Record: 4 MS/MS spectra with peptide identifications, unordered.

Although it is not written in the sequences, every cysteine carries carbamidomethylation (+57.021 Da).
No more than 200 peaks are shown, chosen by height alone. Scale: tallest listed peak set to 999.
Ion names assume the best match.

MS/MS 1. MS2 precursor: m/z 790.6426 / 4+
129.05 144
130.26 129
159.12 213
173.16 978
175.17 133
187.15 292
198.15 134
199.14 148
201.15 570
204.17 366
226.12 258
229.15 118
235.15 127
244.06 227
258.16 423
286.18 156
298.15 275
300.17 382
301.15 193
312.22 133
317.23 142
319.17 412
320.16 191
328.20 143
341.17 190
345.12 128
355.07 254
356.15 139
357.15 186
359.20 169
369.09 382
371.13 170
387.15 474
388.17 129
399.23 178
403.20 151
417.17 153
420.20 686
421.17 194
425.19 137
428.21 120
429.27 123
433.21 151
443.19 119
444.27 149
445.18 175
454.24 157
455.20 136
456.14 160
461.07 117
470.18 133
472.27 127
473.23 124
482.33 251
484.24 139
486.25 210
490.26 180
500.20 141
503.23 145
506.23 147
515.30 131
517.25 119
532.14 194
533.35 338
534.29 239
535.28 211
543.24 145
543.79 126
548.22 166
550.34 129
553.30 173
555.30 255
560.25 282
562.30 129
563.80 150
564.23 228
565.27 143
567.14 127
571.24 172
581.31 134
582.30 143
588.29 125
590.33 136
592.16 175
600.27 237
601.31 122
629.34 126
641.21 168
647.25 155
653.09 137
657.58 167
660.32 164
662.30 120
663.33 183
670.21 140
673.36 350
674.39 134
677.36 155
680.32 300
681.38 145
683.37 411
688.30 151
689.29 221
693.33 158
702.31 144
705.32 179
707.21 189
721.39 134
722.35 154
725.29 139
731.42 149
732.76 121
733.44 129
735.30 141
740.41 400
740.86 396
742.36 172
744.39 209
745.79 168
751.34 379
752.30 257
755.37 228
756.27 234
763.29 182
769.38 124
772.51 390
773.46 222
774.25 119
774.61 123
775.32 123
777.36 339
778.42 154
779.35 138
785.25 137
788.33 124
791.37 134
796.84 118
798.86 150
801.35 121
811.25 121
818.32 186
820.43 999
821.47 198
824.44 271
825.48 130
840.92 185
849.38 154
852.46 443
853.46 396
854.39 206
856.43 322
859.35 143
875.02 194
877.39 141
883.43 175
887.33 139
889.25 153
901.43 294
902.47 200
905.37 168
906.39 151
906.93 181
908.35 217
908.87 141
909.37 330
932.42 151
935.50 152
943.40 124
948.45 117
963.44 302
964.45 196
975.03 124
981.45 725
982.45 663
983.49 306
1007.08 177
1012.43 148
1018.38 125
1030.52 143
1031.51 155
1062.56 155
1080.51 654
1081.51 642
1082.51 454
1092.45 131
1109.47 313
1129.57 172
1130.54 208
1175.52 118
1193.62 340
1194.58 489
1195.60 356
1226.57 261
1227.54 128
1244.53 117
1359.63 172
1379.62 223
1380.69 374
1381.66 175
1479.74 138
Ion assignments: 204.17 (y2 +GK), 317.23 (y3 +I), 445.18 (y4 +Q), 560.25 (y5 +D), 673.36 (y6 +I), 772.51 (y7 +V), 901.43 (y8 +E), 443.19 (b3 +WKQ), 721.39 (b5 +DY), 818.32 (b6 +P), 1030.52 (b8 +LV), 1129.57 (b9 +V), 1226.57 (b10 +P), 1194.58 (b20^2), 674.39 (y6+i), 773.46 (y7+i), 902.47 (y8+i), 1227.54 (b10+i)
Top hit: WKQDYPLVVPHYSDSMSPQEVIDQIGK
Assignment confidence: 99%
Alternatives: none
Formula: C143H215N35O44S; Intensity explained: 10%; Cleavages seen: 13 of 26; Observed mass: 3158.541 Da

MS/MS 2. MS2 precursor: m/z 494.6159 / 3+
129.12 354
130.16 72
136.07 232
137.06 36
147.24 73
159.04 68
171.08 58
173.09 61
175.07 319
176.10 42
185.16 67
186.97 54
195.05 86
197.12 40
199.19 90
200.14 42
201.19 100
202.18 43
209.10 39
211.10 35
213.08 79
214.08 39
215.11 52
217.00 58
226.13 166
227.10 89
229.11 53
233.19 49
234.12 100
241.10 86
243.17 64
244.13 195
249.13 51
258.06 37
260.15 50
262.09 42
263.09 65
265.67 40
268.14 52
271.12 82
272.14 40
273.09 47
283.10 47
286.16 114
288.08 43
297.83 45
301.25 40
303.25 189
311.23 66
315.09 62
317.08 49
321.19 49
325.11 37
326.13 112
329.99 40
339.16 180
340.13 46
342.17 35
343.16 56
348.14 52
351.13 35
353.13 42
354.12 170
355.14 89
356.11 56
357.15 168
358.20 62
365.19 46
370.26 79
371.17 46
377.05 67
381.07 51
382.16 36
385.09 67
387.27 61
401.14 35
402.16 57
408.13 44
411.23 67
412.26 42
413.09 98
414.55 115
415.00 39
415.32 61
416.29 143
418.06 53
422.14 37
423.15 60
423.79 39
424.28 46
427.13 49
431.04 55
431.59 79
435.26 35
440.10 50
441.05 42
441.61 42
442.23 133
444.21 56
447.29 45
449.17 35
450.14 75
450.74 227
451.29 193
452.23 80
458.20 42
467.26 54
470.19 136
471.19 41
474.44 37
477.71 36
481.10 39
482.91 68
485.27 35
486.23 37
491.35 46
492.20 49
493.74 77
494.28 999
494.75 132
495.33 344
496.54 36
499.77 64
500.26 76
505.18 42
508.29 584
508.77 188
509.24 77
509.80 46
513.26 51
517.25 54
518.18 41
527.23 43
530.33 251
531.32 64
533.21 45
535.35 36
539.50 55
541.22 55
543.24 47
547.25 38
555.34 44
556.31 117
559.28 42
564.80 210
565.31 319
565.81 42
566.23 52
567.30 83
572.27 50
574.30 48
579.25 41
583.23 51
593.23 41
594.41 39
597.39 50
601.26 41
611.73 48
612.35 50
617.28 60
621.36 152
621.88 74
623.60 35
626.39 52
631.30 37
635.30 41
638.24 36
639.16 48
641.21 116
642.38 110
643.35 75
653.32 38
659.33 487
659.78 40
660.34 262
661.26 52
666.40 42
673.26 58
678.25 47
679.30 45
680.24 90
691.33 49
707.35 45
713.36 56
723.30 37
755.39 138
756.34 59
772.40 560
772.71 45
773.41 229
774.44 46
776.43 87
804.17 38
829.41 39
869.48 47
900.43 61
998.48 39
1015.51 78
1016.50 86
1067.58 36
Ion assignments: 175.07 (y1 +R), 303.25 (y2 +K), 416.29 (y3 +I), 530.33 (y4 +N), 659.33 (y5 +E), 772.40 (y6 +I), 900.43 (y7 +K), 450.74 (y7^2), 1015.51 (y8 +D), 508.29 (y8^2), 339.16 (y8^3), 565.31 (y9^2 +L), 621.36 (y10^2 +L), 241.10 (b2 +[Gln->pyro-Glu]-QE), 354.12 (b3 +L), 467.26 (b4 +L), 286.16 (y2-NH3), 513.26 (y4-NH3), 449.17 (b4-H2O), 450.14 (b4-NH3), 213.08 (a2), 326.13 (a3), 531.32 (y4+i)
Top hit: [Gln->pyro-Glu]-QELLDKIENIKR
Assignment confidence: 99%
Alternatives: none
Formula: C65H112N18O21; Intensity explained: 26%; Cleavages seen: 10 of 11; Observed mass: 1480.826 Da

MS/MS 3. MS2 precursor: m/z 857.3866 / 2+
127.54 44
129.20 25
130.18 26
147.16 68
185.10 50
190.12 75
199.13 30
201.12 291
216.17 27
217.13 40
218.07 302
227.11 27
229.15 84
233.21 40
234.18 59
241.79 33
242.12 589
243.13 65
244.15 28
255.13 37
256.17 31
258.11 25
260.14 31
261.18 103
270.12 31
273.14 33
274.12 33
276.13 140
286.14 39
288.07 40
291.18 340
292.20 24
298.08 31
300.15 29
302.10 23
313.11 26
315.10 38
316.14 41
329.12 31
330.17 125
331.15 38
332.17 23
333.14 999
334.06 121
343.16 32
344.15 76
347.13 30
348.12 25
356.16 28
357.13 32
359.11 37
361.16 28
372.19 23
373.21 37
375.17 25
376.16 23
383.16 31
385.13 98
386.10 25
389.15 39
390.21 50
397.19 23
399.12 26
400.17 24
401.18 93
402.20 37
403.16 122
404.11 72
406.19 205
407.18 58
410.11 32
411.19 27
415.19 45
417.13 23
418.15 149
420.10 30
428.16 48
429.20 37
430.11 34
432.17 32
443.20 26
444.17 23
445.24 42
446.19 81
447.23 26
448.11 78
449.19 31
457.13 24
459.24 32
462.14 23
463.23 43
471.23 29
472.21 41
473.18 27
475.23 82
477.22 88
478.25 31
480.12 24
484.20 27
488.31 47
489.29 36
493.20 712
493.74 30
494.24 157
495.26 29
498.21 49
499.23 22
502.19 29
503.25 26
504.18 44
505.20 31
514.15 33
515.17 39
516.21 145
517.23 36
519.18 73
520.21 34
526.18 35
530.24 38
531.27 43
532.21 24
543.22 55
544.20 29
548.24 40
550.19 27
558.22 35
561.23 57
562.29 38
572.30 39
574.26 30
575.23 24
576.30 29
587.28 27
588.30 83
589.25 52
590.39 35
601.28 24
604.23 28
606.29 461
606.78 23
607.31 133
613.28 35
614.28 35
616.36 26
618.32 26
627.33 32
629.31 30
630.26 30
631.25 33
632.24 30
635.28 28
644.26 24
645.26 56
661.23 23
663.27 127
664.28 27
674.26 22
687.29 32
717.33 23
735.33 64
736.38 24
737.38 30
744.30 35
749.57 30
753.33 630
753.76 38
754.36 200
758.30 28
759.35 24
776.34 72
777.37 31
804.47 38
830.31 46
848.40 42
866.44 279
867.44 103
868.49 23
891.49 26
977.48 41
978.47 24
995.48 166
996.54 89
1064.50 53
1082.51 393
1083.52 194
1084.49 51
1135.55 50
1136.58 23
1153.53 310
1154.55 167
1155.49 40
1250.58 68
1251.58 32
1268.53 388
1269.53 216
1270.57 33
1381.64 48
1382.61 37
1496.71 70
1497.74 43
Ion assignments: 147.16 (y1 +K), 234.18 (y2 +S), 291.18 (y3 +G), 406.19 (y4 +D), 493.20 (y5 +S), 606.29 (y6 +I), 753.33 (y7 +F), 866.44 (y8 +I), 995.48 (y9 +E), 1082.51 (y10 +S), 1153.53 (y11 +A), 1268.53 (y12 +D), 1381.64 (y13 +I), 1496.71 (y14 +D), 218.07 (b2 +GC), 333.14 (b3 +D), 446.19 (b4 +I), 561.23 (b5 +D), 217.13 (y2-NH3), 273.14 (y3-H2O), 389.15 (y4-NH3), 475.23 (y5-H2O), 588.30 (y6-H2O), 735.33 (y7-H2O), 977.48 (y9-H2O), 1064.50 (y10-H2O), 1135.55 (y11-H2O), 1250.58 (y12-H2O), 315.10 (b3-H2O), 428.16 (b4-H2O), 543.22 (b5-H2O), 830.31 (b8-H2O), 190.12 (a2), 418.15 (a4), 604.23 (a6), 407.18 (y4+i), 447.23 (b4+i), 867.44 (y8+i), 996.54 (y9+i), 1083.52 (y10+i), 1154.55 (y11+i), 1269.53 (y12+i), 1382.61 (y13+i), 1497.74 (y14+i)
Top hit: GCDIDASEIFISDGSK
Assignment confidence: 99%
Alternatives: none
Formula: C71H112N18O29S; Intensity explained: 51%; Cleavages seen: 14 of 15; Observed mass: 1712.759 Da

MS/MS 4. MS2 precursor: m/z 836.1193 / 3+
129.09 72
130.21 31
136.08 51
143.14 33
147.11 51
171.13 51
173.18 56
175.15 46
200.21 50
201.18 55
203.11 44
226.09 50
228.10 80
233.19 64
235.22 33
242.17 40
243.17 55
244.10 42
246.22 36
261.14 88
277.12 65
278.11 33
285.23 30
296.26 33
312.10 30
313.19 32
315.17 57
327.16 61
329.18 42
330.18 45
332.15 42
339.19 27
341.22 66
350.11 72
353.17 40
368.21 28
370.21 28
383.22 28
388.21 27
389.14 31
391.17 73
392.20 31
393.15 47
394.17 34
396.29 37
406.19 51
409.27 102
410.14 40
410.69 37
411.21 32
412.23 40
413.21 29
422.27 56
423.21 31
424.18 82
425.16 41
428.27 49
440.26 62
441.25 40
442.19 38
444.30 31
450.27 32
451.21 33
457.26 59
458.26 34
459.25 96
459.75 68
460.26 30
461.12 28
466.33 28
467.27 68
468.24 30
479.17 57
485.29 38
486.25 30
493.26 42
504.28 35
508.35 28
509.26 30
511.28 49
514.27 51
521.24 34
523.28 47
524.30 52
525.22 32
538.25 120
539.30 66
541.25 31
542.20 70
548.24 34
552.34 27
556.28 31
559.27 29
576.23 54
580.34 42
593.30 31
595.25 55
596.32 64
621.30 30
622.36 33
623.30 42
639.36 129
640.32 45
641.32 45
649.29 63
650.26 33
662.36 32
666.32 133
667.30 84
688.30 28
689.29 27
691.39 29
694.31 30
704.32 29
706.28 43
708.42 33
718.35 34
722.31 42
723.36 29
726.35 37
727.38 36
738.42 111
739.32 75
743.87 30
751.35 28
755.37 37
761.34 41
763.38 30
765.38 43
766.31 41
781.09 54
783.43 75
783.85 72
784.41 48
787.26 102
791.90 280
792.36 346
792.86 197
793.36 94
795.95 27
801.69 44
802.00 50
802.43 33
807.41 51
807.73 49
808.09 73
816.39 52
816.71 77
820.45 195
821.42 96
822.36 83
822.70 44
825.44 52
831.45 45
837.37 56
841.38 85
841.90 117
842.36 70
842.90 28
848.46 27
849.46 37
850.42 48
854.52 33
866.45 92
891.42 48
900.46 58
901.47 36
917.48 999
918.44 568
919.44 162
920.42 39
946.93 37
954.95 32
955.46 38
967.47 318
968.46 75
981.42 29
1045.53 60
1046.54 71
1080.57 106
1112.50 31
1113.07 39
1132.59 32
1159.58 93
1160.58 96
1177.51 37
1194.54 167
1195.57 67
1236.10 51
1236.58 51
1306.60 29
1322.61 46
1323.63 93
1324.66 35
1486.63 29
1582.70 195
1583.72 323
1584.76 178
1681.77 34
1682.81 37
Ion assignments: 175.15 (y1 +R), 451.21 (y3 +LY), 508.35 (y4 +G), 595.25 (y5 +S), 820.45 (y7 +PQ), 917.48 (y8 +P), 459.25 (y8^2), 1045.53 (y9 +K), 1159.58 (y10 +N), 1322.61 (y11 +Y), 1582.70 (y13 +PY), 792.36 (y13^2), 1681.77 (y14 +V), 841.90 (y14^2), 171.13 (b2 +LG), 341.22 (b4 +LG), 485.29 (b6 +GS), 726.35 (b8 +LQ), 825.44 (b9 +V), 136.08 (Y immonium), 821.42 (y7+i), 918.44 (y8+i), 1682.81 (y14+i)
Top hit: LGLGGSLQVVPYYNKPPQSGLYR
Assignment confidence: 98%
Alternatives: none
Formula: C116H180N30O32; Intensity explained: 25%; Cleavages seen: 15 of 22; Observed mass: 2505.336 Da

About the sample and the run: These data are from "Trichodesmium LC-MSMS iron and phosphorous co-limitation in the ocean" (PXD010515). The sample is from Trichodesmium erythraeum IMS101. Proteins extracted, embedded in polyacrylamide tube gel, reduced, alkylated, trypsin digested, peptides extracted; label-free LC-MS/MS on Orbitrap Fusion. Sample conditions: strain: IMS101. Proteolysis was carried out with trypsin. Analysis was carried out on Orbitrap Fusion. MS2 resolution: low (0.5 m/z tolerance).